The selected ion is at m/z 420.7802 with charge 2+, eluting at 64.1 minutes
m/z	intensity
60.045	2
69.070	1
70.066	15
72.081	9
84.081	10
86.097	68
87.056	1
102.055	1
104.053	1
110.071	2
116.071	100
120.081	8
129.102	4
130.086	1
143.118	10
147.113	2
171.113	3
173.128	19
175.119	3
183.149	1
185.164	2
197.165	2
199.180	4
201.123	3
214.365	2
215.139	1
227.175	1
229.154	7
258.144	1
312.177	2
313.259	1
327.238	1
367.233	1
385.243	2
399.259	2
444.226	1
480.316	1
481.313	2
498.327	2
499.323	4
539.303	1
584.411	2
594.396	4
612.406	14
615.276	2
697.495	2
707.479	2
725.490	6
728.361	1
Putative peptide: KVVATILP
Probability: 95%
Modifications: none
Theoretical neutral mass: 839.5480 Da
Mass error: -2.6 ppm
Bonds covered: 4 of 7
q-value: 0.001
Residues whose order the peaks leave open: K1-V3, A4-T5
Fragment matches: y1 116.071, y2 229.154, b3 327.238, b5 499.323, b6 612.406, b7 725.490, b5-H2O 481.313, b6-H2O 594.396, b7-H2O 707.479, a6 584.411, a7 697.495, internal VA-CO 143.118, internal VA 171.113, internal IL-CO 199.180, internal TI 215.139, internal IL 227.175, internal VATI 385.243, internal ATIL 399.259, Imm-P 70.066, Imm-V 72.081, Imm-K-NH3 84.081, Imm-L/I 86.097

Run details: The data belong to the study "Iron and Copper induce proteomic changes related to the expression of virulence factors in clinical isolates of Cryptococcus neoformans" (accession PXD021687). Derived from Cryptococcus neoformans VNI. Sample details: strain: clinical isolate 2807 (VNI); material: cytoplasmic protein extract of yeast cells; medium: minimal medium. Digestion: trypsin. Mass spectrometer used: Q Exactive HF.